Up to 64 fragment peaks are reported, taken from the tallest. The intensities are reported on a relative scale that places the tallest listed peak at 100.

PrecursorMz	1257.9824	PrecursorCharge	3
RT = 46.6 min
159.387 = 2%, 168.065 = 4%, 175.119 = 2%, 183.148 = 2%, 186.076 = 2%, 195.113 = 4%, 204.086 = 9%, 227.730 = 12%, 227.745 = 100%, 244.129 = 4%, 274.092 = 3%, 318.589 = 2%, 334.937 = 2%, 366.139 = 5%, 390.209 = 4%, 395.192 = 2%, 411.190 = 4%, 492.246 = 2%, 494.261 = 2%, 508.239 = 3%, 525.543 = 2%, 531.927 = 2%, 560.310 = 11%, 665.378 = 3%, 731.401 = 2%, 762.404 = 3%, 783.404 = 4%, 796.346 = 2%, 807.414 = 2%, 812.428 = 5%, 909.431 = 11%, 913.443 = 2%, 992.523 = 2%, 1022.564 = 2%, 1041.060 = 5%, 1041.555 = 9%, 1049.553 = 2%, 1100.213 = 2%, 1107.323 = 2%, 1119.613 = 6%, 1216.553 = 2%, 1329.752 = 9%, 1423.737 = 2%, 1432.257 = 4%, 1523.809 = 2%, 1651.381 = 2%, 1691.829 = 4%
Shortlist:
- SEQAGPPELPPPPPPAEPPPTDLMPLPPLPLPDGSAR (fairly confident)
Formula: C172H267N41O52S; Calculated mass: 3770.9229 Da; Precursor mass error: +0.6 ppm; Explained intensity: 33%; Cleavages seen: 10 of 36; Observed mass: 3770.925 Da; Order not shown by the fragments: S1-E8, P10-E17, P19-M24, P25-L26, P28-L29, P30-D33, G34-A36
Fragment assignments:
159.387 = 2% = none, 168.065 = 4% = none, 175.119 = 2% = y1, 183.148 = 2% = none, 186.076 = 2% = none, 195.113 = 4% = none, 204.086 = 9% = none, 227.730 = 12% = none, 227.745 = 100% = none, 244.129 = 4% = none, 274.092 = 3% = none, 318.589 = 2% = none, 334.937 = 2% = none, 366.139 = 5% = none, 390.209 = 4% = y4, 395.192 = 2% = int(PPAE), 411.190 = 4% = int(PPTD), 492.246 = 2% = int(PPPAE), 494.261 = 2% = none, 508.239 = 3% = int(PPPTD), 525.543 = 2% = none, 531.927 = 2% = none, 560.310 = 11% = y11^2, 665.378 = 3% = y13^2, 731.401 = 2% = none, 762.404 = 3% = none, 783.404 = 4% = none, 796.346 = 2% = b8, 807.414 = 2% = none, 812.428 = 5% = y8, 909.431 = 11% = b9, 913.443 = 2% = none, 992.523 = 2% = y19^2, 1022.564 = 2% = y10, 1041.060 = 5% = y20^2, 1041.555 = 9% = y20^2 13C, 1049.553 = 2% = none, 1100.213 = 2% = none, 1107.323 = 2% = none, 1119.613 = 6% = y11, 1216.553 = 2% = none, 1329.752 = 9% = y13, 1423.737 = 2% = y28-NH3^2, 1432.257 = 4% = y28^2, 1523.809 = 2% = none, 1651.381 = 2% = none, 1691.829 = 4% = b17

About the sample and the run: Digestion enzyme: trypsin. Fragmented using HCD.